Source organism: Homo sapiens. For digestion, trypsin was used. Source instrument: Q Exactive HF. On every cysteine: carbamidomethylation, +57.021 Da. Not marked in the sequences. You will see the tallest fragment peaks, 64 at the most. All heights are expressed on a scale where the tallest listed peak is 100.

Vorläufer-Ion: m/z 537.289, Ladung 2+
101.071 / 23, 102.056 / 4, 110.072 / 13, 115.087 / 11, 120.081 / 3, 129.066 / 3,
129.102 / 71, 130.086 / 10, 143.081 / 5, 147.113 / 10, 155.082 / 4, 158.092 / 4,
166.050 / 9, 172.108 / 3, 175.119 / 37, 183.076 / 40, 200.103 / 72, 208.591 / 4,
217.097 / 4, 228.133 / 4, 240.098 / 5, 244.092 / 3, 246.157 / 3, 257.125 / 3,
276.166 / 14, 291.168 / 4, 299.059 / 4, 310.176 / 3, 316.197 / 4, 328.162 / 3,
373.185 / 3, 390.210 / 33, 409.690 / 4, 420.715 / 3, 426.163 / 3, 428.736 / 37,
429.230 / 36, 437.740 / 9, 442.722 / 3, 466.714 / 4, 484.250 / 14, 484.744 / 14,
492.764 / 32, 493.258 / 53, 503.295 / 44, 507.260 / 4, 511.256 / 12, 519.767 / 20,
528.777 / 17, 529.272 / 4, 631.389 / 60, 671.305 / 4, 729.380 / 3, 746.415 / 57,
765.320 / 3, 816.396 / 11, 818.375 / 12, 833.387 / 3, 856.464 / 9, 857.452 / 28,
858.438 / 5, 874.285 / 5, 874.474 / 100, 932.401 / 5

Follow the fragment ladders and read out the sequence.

The precursor has m/z 537.289 and charge 2+, which gives a neutral mass of 1072.563 Da.

We read the y series from the C-terminus, starting from water plus a proton (19.018):
y1 175.119: +156.101 = R
y2 276.166: +101.047 = T
y3 390.210: +114.044 = N
y4 503.295: +113.085 = L/I
y5 631.389: +128.094 = K
y6 746.415: +115.026 = D
y7 874.474: +128.059 = Q
Last y ion to whole peptide (MH+): 199.10 = tentatively A + Q, order unknown

b ladder (N-terminus first), start = proton (1.007):
b2 200.103: +199.096 = tentatively A + Q, order unknown
b3 328.162: +128.059 = Q

From these steps alone: <199.096>QDKLNTR. Read L as L or I.

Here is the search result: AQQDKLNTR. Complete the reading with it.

AQ accounts for the 199.096 gap (calc. 199.096).
Whole peptide: calculated 1072.563 Da, measured 1072.563.

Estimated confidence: firm, 99%
Annotated peaks:
- y1 +R, 175.119
- y2 +T, 276.166
- y3 +N, 390.210
- y4 +L, 503.295
- y5 +K, 631.389
- y5^2, 316.197
- y6 +D, 746.415
- y7 +Q, 874.474
- y7^2, 437.740
- b2 +AQ, 200.103
- b3 +Q, 328.162
- y1-NH3, 158.092
- y3-NH3, 373.185
- y7-H2O, 856.464
- y7-NH3, 857.452
- y7-H2O^2, 428.736
- y7-NH3^2, 429.230
- y8-H2O^2, 492.764
- y8-NH3^2, 493.258
- b2-NH3, 183.076
- b4-NH3, 426.163
- a2, 172.108
- precursor-NH3^2, 528.777
- int. LN, 228.133
- int. QD, 244.092
- int. QQ, 257.125
- imm Q, 101.071